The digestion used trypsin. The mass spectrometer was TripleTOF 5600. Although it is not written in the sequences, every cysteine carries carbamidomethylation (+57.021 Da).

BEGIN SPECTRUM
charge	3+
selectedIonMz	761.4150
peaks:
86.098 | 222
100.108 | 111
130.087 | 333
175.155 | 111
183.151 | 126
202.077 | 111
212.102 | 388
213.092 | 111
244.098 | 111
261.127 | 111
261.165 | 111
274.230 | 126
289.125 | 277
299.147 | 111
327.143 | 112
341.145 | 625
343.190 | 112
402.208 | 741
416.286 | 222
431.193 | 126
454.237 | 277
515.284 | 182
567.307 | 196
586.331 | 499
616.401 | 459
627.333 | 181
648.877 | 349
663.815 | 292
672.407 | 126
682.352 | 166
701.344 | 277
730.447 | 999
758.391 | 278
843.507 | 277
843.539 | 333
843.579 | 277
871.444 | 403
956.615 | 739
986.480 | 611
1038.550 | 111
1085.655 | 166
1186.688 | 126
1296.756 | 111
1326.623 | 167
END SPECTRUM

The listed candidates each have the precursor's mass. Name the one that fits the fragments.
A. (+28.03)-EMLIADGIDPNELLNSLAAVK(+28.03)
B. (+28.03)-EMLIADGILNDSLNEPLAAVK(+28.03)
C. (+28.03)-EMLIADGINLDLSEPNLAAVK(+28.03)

A: (+28.03)-EMLIADGIDPNELLNSLAAVK(+28.03). Compare the matched b and y ions: 16 for A, 7 for B and 7 for C.

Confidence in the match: 0.90
Explained peaks: 416.286 is y4, 616.401 is y6, 730.447 is y7, 843.539 is y8, 956.615 is y9, 1085.655 is y10, 1296.756 is y12, 648.877 is y12++, 289.125 is b2, 402.208 is b3, 515.284 is b4, 586.331 is b5, 701.344 is b6, 871.444 is b8, 986.480 is b9, 1326.623 is b12, 130.087 is a1, 261.127 is a2, 212.102 is PN internal, 341.145 is PNE internal, 86.098 is Imm-L/I